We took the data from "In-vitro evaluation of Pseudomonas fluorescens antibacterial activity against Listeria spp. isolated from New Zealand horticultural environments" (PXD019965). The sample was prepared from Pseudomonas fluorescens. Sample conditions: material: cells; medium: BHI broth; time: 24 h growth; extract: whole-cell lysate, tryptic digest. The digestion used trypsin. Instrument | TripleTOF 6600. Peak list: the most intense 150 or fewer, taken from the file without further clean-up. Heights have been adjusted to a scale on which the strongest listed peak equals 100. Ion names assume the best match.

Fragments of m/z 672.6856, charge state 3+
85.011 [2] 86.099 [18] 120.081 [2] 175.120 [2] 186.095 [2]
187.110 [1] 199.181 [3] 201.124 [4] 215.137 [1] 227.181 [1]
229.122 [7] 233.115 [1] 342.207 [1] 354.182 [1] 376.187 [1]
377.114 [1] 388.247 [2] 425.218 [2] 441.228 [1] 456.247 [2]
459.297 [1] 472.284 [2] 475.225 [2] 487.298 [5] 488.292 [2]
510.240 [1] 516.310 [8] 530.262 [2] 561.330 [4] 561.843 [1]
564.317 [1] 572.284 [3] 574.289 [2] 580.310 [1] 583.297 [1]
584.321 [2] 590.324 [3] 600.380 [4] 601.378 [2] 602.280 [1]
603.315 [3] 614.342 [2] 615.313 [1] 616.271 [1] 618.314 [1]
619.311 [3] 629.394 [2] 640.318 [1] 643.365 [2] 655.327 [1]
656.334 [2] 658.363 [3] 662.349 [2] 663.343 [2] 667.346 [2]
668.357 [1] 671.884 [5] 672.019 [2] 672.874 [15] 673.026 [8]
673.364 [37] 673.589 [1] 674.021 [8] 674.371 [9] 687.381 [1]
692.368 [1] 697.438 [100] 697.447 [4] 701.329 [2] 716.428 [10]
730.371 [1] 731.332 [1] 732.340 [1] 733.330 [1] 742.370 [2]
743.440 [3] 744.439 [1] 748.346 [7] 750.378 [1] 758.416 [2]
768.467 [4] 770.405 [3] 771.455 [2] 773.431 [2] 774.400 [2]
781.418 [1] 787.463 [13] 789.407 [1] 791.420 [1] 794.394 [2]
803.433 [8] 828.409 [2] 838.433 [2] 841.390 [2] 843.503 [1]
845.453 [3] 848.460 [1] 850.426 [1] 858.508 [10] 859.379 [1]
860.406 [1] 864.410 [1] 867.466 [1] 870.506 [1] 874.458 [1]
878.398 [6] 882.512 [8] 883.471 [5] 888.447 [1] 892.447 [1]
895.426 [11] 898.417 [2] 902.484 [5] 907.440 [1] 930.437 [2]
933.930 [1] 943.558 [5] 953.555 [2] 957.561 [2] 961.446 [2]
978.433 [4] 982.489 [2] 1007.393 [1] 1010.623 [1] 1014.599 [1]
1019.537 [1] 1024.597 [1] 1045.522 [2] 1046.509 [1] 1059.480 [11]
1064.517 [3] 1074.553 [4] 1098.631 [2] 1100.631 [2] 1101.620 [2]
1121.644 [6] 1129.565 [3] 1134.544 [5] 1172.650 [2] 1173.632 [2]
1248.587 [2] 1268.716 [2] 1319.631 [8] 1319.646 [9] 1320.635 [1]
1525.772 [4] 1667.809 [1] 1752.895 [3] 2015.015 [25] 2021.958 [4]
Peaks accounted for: 175.120 [y(1) +R] | 487.298 [y(5)] | 600.380 [y(6) +I] | 697.438 [y(7) +P] | 768.467 [y(8) +A] | 882.512 [y(9) +N] | 953.555 [y(10) +A] | 1024.597 [y(11) +A] | 1121.644 [y(12) +P] | 561.330 [y(12)++] | 1268.716 [y(13) +F] | 229.122 [b(2) +DL] | 342.207 [b(3) +I] | 456.247 [b(4) +N] | 619.311 [b(5) +Y] | 748.346 [b(6) +E] | 895.426 [b(7) +F] | 1134.544 [b(10) +PAA] | 1248.587 [b(11) +N] | 1319.631 [b(12) +A] | 602.280 [b(5)-NH3] | 731.332 [b(6)-NH3] | 878.398 [b(7)-NH3] | 1045.522 [b(9)-H2O] | 1752.895 [b(17)-H2O] | 201.124 [a(2)] | 425.218 [internal PAANA] | 86.099 [L/I immonium] | 120.081 [F immonium] | 601.378 [y(6) iso1] | 1320.635 [b(12) iso1]
Peptide call: DLINYEFPAANAPIVAAAR (prob. 0.50) or DLLNYEFPAANAPIVAAAR (prob. 0.50)
These differ only by I and L, which have the same mass.
Precursor neutral mass: 2015.035 Da
Probably mixed in: SFDHSVSVAEVAASIGAGLAK, 3+, precursor 672.69. Ions: 459.297 [y(5)] | 716.428 [y(8)] | 858.508 [y(10)] | 930.437 [b(9)] | 1059.480 [b(10)]